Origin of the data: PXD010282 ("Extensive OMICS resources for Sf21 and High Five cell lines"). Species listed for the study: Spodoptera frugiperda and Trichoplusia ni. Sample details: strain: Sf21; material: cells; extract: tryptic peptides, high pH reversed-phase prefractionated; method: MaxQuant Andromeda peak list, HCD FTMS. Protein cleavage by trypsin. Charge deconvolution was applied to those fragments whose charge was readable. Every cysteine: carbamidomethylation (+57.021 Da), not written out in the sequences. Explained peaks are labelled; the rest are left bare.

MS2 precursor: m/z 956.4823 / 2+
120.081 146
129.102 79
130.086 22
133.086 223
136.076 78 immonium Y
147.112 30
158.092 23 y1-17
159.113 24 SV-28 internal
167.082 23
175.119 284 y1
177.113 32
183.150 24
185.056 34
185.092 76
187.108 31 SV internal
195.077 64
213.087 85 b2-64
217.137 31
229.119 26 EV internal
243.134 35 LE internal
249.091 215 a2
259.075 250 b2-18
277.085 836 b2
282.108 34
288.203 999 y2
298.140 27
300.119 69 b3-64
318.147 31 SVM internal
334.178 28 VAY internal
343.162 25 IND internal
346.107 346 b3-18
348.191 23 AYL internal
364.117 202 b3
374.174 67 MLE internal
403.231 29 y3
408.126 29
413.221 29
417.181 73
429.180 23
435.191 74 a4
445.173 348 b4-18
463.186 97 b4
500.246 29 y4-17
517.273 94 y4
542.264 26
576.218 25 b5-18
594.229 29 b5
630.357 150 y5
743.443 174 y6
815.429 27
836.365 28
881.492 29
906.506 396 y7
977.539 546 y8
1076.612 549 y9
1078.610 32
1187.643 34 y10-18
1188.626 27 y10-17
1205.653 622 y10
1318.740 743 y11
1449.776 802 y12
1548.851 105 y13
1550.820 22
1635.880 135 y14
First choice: M(ox)ESVMLEVAYLINDLR
ID confidence: almost certain
Modifications: oxidation on M1; Calculated monoisotopic mass: 1910.9482 Da; Precursor mass error: +1.0 ppm; Intensity explained: 88%; Neutral mass: 1910.950 Da